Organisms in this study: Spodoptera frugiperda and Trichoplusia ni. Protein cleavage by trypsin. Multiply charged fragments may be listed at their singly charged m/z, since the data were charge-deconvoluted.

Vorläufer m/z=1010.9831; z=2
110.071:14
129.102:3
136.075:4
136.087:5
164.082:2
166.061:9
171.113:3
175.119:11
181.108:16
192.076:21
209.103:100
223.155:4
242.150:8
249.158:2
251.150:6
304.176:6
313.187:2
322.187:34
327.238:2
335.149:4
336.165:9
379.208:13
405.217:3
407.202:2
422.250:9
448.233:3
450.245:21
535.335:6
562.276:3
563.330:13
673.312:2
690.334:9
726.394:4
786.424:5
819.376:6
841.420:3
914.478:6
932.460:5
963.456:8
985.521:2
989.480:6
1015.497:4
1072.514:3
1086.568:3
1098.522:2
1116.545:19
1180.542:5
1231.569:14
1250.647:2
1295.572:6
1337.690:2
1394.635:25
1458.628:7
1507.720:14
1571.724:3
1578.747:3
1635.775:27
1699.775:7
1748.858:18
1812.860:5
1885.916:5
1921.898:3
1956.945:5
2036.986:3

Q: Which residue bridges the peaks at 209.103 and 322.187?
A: Measured gap 113.084 versus residue mass 113.084: a match to leucine or isoleucine (L/I).

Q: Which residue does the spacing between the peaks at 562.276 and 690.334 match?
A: The observed gap, 128.058, agrees with the residue mass of glutamine (Q), 128.059.

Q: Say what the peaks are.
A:
175.119 y(1) +R
335.149 y(2) +C[+57.0215]
448.233 y(3) +L
562.276 y(4) +N
690.334 y(5) +Q
819.376 y(6) +E
932.460 y(7) +L
1180.542 y(9) +TM[+15.9949]
1295.572 y(10) +D
1458.628 y(11) +Y
1571.724 y(12) +L
1699.775 y(14) +GA
1812.860 y(15) +L
209.103 b(2) +AH
322.187 b(3) +L
379.208 b(4) +G
450.245 b(5) +A
563.330 b(6) +L
726.394 b(7) +Y
841.420 b(8) +D
673.312 y(5)-NH3
1015.497 y(8)-CH4SO
1116.545 y(9)-CH4SO
1231.569 y(10)-CH4SO
1394.635 y(11)-CH4SO
1507.720 y(12)-CH4SO
1578.747 y(13)-CH4SO
1635.775 y(14)-CH4SO
1748.858 y(15)-CH4SO
1885.916 y(16)-CH4SO
304.176 b(3)-H2O
181.108 a(2)
422.250 a(5)
535.335 a(6)
171.113 LG internal
223.155 HL-CO internal
242.150 LGA internal
251.150 HL internal
110.071 Imm-H
136.075 Imm-Y

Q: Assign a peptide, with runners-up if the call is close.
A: AHLGALYDTM[+15.9949]LEQNLC[+57.0215]R (99%)

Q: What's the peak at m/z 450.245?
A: The signal at m/z 450.245 corresponds to b(5), namely the first 5 residues (AHLGA), charge 1+.

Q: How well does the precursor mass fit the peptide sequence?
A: Calc. m/z 1010.9826, error +0.5 ppm.